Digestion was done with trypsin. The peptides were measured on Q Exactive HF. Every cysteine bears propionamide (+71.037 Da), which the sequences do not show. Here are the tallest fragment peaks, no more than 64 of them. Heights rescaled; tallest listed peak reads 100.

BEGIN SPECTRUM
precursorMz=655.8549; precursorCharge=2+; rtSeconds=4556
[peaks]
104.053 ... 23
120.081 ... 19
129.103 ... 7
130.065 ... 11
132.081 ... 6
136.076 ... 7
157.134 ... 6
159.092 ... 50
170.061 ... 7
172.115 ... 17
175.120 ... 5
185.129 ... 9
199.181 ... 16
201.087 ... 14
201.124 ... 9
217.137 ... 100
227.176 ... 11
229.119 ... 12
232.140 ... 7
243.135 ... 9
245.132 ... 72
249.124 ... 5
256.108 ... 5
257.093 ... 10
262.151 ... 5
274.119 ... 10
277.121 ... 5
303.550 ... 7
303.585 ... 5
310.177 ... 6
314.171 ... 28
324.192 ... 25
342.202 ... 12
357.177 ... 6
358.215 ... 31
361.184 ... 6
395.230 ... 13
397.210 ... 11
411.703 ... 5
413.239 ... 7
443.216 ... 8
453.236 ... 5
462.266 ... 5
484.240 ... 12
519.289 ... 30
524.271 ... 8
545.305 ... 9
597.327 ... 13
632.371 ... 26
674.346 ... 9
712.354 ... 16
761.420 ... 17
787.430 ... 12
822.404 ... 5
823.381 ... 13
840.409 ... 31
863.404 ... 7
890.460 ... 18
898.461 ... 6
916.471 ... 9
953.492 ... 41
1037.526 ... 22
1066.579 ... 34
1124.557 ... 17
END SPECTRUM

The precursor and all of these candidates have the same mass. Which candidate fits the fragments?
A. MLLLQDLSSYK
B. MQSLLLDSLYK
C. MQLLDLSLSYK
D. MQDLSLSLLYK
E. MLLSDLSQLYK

A, peptide MLLLQDLSSYK. Matched b and y ions stand at 10 for A, 1 for B, 3 for C, 1 for D and 5 for E.

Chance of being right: 0.99
Annotated peaks: 104.053 = Imm-M; 129.103 = y(1)-H2O; 136.076 = Imm-Y; 199.181 = internal-LL-CO; 201.124 = internal-LS; 217.137 = a(2); 227.176 = internal-LL; 229.119 = internal-DL; 245.132 = b(2); 310.177 = y(2); 357.177 = internal-LQD; 358.215 = b(3); 397.210 = y(3); 411.703 = y(7)-H2O²⁺; 484.240 = y(4); 597.327 = y(5); 712.354 = y(6); 822.404 = y(7)-H2O; 823.381 = y(7)-NH3; 840.409 = y(7); 953.492 = y(8); 1066.579 = y(9)
Further peaks fit a co-eluting peptide: WSFEELGSLSR (2+, m/z 655.82): 175.120 = y(1); 262.151 = y(2); 274.119 = b(2); 462.266 = y(4); 519.289 = y(5); 632.371 = y(6); 761.420 = y(7); 890.460 = y(8); 1037.526 = y(9); 1124.557 = y(10)